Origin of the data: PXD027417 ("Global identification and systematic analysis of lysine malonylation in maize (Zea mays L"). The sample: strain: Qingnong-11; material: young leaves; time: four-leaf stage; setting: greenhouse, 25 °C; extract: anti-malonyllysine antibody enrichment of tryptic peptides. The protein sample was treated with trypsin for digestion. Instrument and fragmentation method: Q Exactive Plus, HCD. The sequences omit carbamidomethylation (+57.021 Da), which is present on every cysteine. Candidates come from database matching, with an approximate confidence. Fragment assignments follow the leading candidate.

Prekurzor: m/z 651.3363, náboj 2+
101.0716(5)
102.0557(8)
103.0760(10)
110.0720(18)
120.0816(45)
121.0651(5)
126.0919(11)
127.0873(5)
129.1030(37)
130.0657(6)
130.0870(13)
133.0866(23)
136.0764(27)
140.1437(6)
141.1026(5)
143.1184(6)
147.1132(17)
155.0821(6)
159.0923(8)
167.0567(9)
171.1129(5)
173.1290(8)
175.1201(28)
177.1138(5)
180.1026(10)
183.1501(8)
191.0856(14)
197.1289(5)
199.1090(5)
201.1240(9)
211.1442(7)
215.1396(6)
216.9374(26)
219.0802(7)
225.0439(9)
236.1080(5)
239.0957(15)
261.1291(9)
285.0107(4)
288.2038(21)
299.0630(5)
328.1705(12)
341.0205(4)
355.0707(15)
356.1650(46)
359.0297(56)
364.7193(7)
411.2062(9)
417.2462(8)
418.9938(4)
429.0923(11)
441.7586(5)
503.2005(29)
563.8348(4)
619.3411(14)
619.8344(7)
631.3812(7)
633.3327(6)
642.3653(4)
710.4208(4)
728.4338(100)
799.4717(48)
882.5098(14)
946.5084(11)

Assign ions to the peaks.
101.07 = imm. Q; 102.06 = imm. E; 175.12 = y1; 288.20 = y2; 328.17 = a3; 356.17 = b3; 364.72 = y6^2; 417.25 = y3; 503.20 = b4; 619.34 = p-CH4SO^2; 619.83 = p-CH4SO^2 M+1; 631.38 = y5; 710.42 = y6-H2O; 728.43 = y6; 799.47 = y7; 882.51 = y8-CH4SO; 946.51 = y8

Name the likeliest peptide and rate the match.
(pyro)-QMIM(ox)APTLELR
Estimated confidence: 0.99